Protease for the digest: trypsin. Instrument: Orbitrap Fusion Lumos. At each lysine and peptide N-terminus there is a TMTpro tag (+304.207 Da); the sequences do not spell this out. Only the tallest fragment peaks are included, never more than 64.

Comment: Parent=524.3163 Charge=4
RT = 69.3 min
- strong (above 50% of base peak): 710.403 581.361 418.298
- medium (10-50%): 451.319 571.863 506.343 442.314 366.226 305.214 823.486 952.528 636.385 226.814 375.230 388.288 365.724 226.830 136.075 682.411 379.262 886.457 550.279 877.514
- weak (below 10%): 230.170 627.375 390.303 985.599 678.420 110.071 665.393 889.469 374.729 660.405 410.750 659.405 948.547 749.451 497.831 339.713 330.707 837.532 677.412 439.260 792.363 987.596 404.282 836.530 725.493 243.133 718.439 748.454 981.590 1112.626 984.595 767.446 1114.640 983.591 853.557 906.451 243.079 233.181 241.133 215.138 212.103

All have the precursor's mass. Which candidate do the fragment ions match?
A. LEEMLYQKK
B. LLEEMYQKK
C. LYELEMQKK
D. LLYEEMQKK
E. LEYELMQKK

Candidate C, LYELEMQKK.

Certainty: 99%
Identified fragments: 451.319 is y1, 442.314 is y2++, 506.343 is y3++, 571.863 is y4++, 636.385 is y5++, 418.298 is b1, 581.361 is b2, 710.403 is b3, 823.486 is b4, 952.528 is b5, 497.831 is y3-NH3++, 627.375 is y5-H2O++, 390.303 is a1, 682.411 is a3, 215.138 is int(EL-CO), 243.133 is int(EL), 136.075 is imm(Y), 305.214 is cleaved tag